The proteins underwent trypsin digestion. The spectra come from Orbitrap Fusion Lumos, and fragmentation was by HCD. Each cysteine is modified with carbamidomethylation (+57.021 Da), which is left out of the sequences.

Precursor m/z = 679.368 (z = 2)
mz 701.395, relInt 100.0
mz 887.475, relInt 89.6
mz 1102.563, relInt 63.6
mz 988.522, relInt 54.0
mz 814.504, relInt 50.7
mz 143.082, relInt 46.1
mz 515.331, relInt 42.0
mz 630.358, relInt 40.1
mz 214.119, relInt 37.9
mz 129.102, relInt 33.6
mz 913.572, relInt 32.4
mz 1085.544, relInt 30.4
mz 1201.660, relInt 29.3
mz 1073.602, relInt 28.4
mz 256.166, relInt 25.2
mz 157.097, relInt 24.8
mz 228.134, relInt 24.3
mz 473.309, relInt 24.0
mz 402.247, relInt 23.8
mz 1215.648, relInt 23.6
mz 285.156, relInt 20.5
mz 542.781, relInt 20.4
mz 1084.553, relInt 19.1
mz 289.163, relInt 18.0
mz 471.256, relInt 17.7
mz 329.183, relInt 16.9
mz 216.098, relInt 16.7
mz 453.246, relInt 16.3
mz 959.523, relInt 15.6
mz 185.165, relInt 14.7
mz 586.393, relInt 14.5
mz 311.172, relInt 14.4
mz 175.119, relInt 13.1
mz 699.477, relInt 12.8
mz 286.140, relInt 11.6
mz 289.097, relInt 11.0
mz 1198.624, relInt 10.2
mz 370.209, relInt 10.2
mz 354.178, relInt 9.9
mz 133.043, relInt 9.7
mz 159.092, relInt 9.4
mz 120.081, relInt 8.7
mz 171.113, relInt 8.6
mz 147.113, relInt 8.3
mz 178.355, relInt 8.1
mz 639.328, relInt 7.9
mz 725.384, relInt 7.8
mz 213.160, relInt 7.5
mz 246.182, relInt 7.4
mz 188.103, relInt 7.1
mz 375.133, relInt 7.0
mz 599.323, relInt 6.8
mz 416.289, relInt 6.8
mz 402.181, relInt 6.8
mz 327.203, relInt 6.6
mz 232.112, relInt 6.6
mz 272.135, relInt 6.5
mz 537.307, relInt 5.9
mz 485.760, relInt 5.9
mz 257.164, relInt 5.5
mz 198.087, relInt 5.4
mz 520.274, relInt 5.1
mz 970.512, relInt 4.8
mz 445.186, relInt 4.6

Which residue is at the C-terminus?
R, that is, arginine.

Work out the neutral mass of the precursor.
From (m/z − 1.00728) × 2 we get 1356.721 Da.

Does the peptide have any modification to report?
Yes. Modification entry: carbamylation on the N-terminus.

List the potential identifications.
(+43.01)-VINTWADIINR
Match probability: 0.90

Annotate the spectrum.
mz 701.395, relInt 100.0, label y6
mz 887.475, relInt 89.6, label y7
mz 1102.563, relInt 63.6, label y9
mz 988.522, relInt 54.0, label y8
mz 814.504, relInt 50.7, label n/a
mz 143.082, relInt 46.1, label b1
mz 515.331, relInt 42.0, label y4
mz 630.358, relInt 40.1, label y5
mz 214.119, relInt 37.9, label n/a
mz 129.102, relInt 33.6, label n/a
mz 913.572, relInt 32.4, label n/a
mz 1085.544, relInt 30.4, label y9-NH3
mz 1201.660, relInt 29.3, label n/a
mz 1073.602, relInt 28.4, label n/a
mz 256.166, relInt 25.2, label b2
mz 157.097, relInt 24.8, label n/a
mz 228.134, relInt 24.3, label IN internal
mz 473.309, relInt 24.0, label n/a
mz 402.247, relInt 23.8, label y3
mz 1215.648, relInt 23.6, label y10
mz 285.156, relInt 20.5, label n/a
mz 542.781, relInt 20.4, label y9-H2O^2+
mz 1084.553, relInt 19.1, label y9-H2O
mz 289.163, relInt 18.0, label y2
mz 471.256, relInt 17.7, label b4
mz 329.183, relInt 16.9, label INT internal
mz 216.098, relInt 16.7, label NT internal
mz 453.246, relInt 16.3, label b4-H2O
mz 959.523, relInt 15.6, label n/a
mz 185.165, relInt 14.7, label n/a
mz 586.393, relInt 14.5, label n/a
mz 311.172, relInt 14.4, label INT-H2O internal
mz 175.119, relInt 13.1, label y1
mz 699.477, relInt 12.8, label n/a
mz 286.140, relInt 11.6, label n/a
mz 289.097, relInt 11.0, label n/a
mz 1198.624, relInt 10.2, label y10-NH3
mz 370.209, relInt 10.2, label b3
mz 354.178, relInt 9.9, label n/a
mz 133.043, relInt 9.7, label n/a
mz 159.092, relInt 9.4, label imm W
mz 120.081, relInt 8.7, label n/a
mz 171.113, relInt 8.6, label n/a
mz 147.113, relInt 8.3, label n/a
mz 178.355, relInt 8.1, label n/a
mz 639.328, relInt 7.9, label b5-H2O
mz 725.384, relInt 7.8, label n/a
mz 213.160, relInt 7.5, label n/a
mz 246.182, relInt 7.4, label n/a
mz 188.103, relInt 7.1, label NT-CO internal
mz 375.133, relInt 7.0, label n/a
mz 599.323, relInt 6.8, label y10-H2O^2+
mz 416.289, relInt 6.8, label n/a
mz 402.181, relInt 6.8, label n/a
mz 327.203, relInt 6.6, label n/a
mz 232.112, relInt 6.6, label n/a
mz 272.135, relInt 6.5, label y2-NH3
mz 537.307, relInt 5.9, label n/a
mz 485.760, relInt 5.9, label y8-H2O^2+
mz 257.164, relInt 5.5, label n/a
mz 198.087, relInt 5.4, label NT-H2O internal
mz 520.274, relInt 5.1, label n/a
mz 970.512, relInt 4.8, label y8-H2O
mz 445.186, relInt 4.6, label n/a

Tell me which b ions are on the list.
b1, b2, b3 and b4.

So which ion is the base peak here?
The identity of the m/z 701.395 peak is y6: the last 6 residues (ADIINR), charge 1+.